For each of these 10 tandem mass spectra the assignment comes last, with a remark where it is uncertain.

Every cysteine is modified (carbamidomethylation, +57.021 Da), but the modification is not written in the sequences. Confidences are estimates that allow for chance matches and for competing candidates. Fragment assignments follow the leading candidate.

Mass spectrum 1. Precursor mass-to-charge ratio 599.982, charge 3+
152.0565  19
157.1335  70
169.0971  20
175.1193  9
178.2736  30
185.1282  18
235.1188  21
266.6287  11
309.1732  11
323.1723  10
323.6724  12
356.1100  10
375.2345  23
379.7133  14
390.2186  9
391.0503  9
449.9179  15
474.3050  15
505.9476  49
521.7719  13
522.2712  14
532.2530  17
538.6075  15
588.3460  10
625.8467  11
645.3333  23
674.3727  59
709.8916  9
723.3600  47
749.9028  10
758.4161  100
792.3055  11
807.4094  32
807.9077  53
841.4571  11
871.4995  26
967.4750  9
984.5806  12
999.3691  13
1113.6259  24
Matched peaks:
m/z 175.1193: y1 +R
m/z 375.2345: y3 +VT
m/z 474.3050: y4 +V
m/z 588.3460: y5 +N
m/z 723.3600: y12^2+
m/z 807.4094: y14^2+ +PA
m/z 538.6075: y14^3+
m/z 185.1282: b2 +AI
m/z 758.4161: y7-H3PO4
m/z 379.7133: y7-H3PO4^2+
m/z 871.4995: y8-H3PO4
m/z 984.5806: y9-H3PO4
m/z 1113.6259: y10-H3PO4
m/z 625.8467: y11-H3PO4^2+
m/z 674.3727: y12-H3PO4^2+
m/z 709.8916: y13-H3PO4^2+
m/z 157.1335: a2
m/z 169.0971: internal PA
m/z 235.1188: internal PH
m/z 532.2530: internal PAPHE
m/z 645.3333: internal PAPHEI
m/z 807.9077: y14^2+ iso1
Call: AIPAPHEILTS[+79.9663]NVVTR - 0.80; else AIPAPHEILT[+79.9663]SNVVTR - 0.20
The doubt is over which residue is modified.

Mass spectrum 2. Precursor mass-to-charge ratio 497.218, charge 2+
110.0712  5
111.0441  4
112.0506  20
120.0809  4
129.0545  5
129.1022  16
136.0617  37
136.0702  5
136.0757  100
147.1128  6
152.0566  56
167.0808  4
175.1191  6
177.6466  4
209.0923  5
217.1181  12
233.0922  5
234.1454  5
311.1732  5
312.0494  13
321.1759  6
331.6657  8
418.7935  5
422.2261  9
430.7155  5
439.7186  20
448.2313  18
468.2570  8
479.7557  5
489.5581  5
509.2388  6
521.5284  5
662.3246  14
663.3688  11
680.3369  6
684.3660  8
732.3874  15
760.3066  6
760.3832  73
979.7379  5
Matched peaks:
m/z 147.1128: y1 +K
m/z 234.1454: y2 +S
m/z 321.1759: y3 +S
m/z 422.2261: y4 +T
m/z 663.3688: y6 +IQ
m/z 129.1022: y1-H2O
m/z 217.1181: y2-NH3
m/z 732.3874: y7-H3PO4
m/z 233.0922: b2-H3PO4
m/z 662.3246: b6-H3PO4
m/z 448.2313: precursor-H3PO4^2+
m/z 136.0757: immonium Y
Call: YS[+79.9663]IQTSSK - 0.99

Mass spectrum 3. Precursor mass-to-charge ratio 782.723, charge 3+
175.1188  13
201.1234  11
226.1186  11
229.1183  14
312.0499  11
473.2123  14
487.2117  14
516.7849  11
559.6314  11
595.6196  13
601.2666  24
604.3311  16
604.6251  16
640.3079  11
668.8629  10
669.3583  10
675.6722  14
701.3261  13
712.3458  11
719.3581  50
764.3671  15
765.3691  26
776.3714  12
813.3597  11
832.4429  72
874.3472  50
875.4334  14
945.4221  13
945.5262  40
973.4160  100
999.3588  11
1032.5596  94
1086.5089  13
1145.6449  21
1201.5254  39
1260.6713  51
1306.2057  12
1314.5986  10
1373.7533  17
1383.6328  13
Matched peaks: no ion series assigned
Call: no reliable match

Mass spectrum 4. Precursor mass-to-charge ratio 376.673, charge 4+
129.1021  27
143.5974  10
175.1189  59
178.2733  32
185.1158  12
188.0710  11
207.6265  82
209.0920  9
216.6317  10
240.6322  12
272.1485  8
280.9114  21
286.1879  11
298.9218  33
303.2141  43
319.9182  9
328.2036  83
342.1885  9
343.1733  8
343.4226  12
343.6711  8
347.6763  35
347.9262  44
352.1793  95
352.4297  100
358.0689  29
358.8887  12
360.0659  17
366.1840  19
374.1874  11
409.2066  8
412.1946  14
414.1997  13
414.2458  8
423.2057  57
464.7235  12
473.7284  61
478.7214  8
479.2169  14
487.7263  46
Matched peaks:
m/z 175.1189: y1 +R
m/z 303.2141: y2 +K
m/z 216.6317: y3^2+ +E
m/z 343.1733: b3 +ERG
m/z 286.1879: y2-NH3
m/z 143.5974: y2-NH3^2+
m/z 414.2458: y3-H2O
m/z 207.6265: y3-H2O^2+
m/z 272.1485: y4-H2O^2+
m/z 412.1946: b4-H3PO4
m/z 366.1840: b6-H3PO4^2+
m/z 423.2057: b7-H3PO4^2+
m/z 487.7263: b8-H3PO4^2+
m/z 352.1793: precursor-H3PO4^4+
m/z 352.4297: precursor-H3PO4^4+ iso1
Call: ERGS[+79.9663]YRNEEKR - 0.99

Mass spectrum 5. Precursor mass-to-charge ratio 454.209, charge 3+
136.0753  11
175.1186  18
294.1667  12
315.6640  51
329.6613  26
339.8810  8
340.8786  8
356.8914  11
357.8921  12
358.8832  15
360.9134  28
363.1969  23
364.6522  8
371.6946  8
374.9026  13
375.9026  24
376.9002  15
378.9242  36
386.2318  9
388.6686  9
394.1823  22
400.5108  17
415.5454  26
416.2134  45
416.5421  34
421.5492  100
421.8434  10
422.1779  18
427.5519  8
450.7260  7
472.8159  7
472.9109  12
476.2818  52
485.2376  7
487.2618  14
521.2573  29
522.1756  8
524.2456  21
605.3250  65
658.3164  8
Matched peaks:
m/z 175.1186: y1 +R
m/z 363.1969: y3 +ST
m/z 476.2818: y4 +L
m/z 605.3250: y5 +E
m/z 371.6946: y6^2+ +H
m/z 450.7260: y8^2+ +TG
m/z 294.1667: b2 +RH
m/z 485.2376: y9-H3PO4^2+
m/z 521.2573: b5-H3PO4
m/z 658.3164: b6-H3PO4
m/z 329.6613: b6-H3PO4^2+
m/z 394.1823: b7-H3PO4^2+
m/z 421.5492: precursor-H3PO4^3+
Call: RHS[+79.9663]TGHELSTR - 0.55; else RHST[+79.9663]GHELSTR - 0.45
The doubt is over which residue is modified.

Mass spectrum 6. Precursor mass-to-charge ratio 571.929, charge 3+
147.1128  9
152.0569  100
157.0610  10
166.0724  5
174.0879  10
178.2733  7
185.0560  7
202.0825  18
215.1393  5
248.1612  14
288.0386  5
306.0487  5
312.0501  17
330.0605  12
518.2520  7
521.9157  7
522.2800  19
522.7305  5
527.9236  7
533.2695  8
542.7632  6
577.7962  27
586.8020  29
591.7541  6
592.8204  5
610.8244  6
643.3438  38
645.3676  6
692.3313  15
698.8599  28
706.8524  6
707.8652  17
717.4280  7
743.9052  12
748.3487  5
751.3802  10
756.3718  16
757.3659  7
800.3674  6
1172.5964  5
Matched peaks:
m/z 147.1128: y1 +K
m/z 248.1612: y2 +T
m/z 717.4280: y6
m/z 692.3313: y11^2+
m/z 800.3674: y13^2+ +SE
m/z 202.0825: b2 +NS
m/z 522.2800: y9-H3PO4^2+
m/z 1172.5964: y10-H3PO4
m/z 586.8020: y10-H3PO4^2+
m/z 643.3438: y11-H3PO4^2+
m/z 707.8652: y12-H3PO4^2+
m/z 751.3802: y13-H3PO4^2+
m/z 185.0560: b2-NH3
m/z 174.0879: a2
Call: NSELES[+79.9663]QEKNNLTK - 0.98

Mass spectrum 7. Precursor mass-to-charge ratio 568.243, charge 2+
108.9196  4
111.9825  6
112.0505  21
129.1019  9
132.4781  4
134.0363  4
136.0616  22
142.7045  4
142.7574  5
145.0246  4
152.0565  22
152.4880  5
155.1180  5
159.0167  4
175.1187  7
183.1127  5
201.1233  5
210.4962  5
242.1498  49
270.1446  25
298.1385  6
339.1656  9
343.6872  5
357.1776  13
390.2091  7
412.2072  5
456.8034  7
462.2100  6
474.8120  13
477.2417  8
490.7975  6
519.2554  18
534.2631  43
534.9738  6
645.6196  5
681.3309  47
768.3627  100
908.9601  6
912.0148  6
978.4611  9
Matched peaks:
m/z 175.1187: y1 +R
m/z 390.2091: y3 +SQ
m/z 477.2417: y4 +S
m/z 534.2631: y5 +G
m/z 681.3309: y6 +F
m/z 768.3627: y7 +S
m/z 270.1446: b3-H3PO4
m/z 357.1776: b4-H3PO4
m/z 519.2554: precursor-H3PO4^2+
m/z 183.1127: internal IS-H2O
m/z 201.1233: internal IS
Call: SS[+79.9663]ISFGSSQR - 0.55; else S[+79.9663]SISFGSSQR - 0.45
The doubt is over which residue is modified.

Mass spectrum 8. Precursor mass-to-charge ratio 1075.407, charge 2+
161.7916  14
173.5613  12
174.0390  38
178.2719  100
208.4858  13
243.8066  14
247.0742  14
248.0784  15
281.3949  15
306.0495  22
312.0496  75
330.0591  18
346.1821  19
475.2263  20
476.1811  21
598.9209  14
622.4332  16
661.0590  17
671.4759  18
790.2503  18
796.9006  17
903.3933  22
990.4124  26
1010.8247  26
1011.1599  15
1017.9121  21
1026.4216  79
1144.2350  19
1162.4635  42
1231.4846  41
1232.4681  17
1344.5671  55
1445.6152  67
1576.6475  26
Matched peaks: no ion series assigned
Call: no reliable match

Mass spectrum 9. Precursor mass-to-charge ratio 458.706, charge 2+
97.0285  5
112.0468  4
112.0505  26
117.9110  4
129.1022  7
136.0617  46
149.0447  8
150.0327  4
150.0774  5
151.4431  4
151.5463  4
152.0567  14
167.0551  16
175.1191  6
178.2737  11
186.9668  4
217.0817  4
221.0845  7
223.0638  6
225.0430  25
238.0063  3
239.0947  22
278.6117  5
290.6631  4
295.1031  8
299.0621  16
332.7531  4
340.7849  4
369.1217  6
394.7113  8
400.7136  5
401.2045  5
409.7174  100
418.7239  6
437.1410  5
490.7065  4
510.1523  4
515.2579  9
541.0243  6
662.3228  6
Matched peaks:
m/z 175.1191: y1 +R
m/z 515.2579: y5-H3PO4
m/z 662.3228: y6-H3PO4
m/z 409.7174: precursor-H3PO4^2+
Call: RFPSS[+79.9663]SR - 0.35; else RFPS[+79.9663]SSR - 0.35; else RFPSSS[+79.9663]R - 0.30
The doubt is over which residue is modified.

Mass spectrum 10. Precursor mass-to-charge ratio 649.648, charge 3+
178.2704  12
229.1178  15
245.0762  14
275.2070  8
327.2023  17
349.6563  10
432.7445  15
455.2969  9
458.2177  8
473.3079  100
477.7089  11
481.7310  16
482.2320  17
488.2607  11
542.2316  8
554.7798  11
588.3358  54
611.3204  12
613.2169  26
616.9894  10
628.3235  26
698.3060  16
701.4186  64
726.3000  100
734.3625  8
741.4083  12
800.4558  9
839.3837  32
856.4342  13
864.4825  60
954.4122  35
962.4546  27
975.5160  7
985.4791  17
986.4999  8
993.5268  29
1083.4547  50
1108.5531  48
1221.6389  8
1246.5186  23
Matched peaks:
m/z 275.2070: y2 +KK
m/z 473.3079: y4 +PT
m/z 588.3358: y5 +D
m/z 701.4186: y6 +I
m/z 864.4825: y7 +Y
m/z 432.7445: y7^2+
m/z 993.5268: y8 +E
m/z 1108.5531: y9 +D
m/z 554.7798: y9^2+
m/z 1221.6389: y10 +L
m/z 611.3204: y10^2+
m/z 613.2169: b5
m/z 726.3000: b6 +L
m/z 839.3837: b7 +L
m/z 954.4122: b8 +D
m/z 477.7089: b8^2+
m/z 1083.4547: b9 +E
m/z 542.2316: b9^2+
m/z 1246.5186: b10 +Y
m/z 455.2969: y4-H2O
m/z 975.5160: y8-H2O
m/z 488.2607: y8-H2O^2+
m/z 458.2177: b4-H3PO4
m/z 628.3235: b6-H3PO4
m/z 741.4083: b7-H3PO4
m/z 856.4342: b8-H3PO4
m/z 985.4791: b9-H3PO4
m/z 698.3060: a6
m/z 616.9894: precursor-H3PO4^3+
m/z 229.1178: internal LD
m/z 245.0762: internal DE
m/z 327.2023: internal PTK
Call: TRS[+79.9663]MGLLDEYIDPTKK - 0.90; else T[+79.9663]RSMGLLDEYIDPTKK - 0.10
The doubt is over which residue is modified.

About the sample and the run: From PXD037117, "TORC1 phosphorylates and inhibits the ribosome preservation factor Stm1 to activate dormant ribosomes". Species in the dataset: Saccharomyces cerevisiae and Homo sapiens. MS/MS acquired on Orbitrap Fusion Lumos.